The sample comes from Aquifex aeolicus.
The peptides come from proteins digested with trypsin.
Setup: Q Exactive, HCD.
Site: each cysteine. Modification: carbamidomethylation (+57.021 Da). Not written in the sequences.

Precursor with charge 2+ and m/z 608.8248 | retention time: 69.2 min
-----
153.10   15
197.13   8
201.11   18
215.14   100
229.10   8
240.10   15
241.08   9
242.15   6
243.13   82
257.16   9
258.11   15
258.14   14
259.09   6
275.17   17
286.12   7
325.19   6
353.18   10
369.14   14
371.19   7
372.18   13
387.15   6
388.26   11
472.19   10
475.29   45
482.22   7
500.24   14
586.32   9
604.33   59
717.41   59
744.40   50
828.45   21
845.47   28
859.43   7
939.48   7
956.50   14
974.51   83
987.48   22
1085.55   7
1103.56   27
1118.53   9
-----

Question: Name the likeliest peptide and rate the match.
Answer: LEEQIESLQK (prob. 99%)

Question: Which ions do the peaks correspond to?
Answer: 215.14 = a2; 974.51 = y8; 243.13 = b2; 717.41 = y6; 604.33 = y5; 475.29 = y4; 845.47 = y7; 1103.56 = y9; 828.45 = y7-NH3; 275.17 = y2; 258.11 = int. EQ; 240.10 = int. EQ-H2O; 369.14 = int. EEQ-H2O; 500.24 = b4; 258.14 = y2-NH3; 956.50 = y8-H2O; 372.18 = b3; 388.26 = y3; 353.18 = int. EQI-H2O; 257.16 = y2-H2O; 586.32 = y5-H2O; 241.08 = int. EE-H2O; 1085.55 = y9-H2O; 482.22 = b4-H2O; 371.19 = int. EQI; 387.15 = int. EEQ; 259.09 = int. EE; 242.15 = int. QI

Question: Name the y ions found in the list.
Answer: y2, y3, y4, y5, y6, y7, y8 and y9.

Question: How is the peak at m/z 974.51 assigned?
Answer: What appears at m/z 974.51 is y8, namely the last 8 residues (EQIESLQK), charge 1+.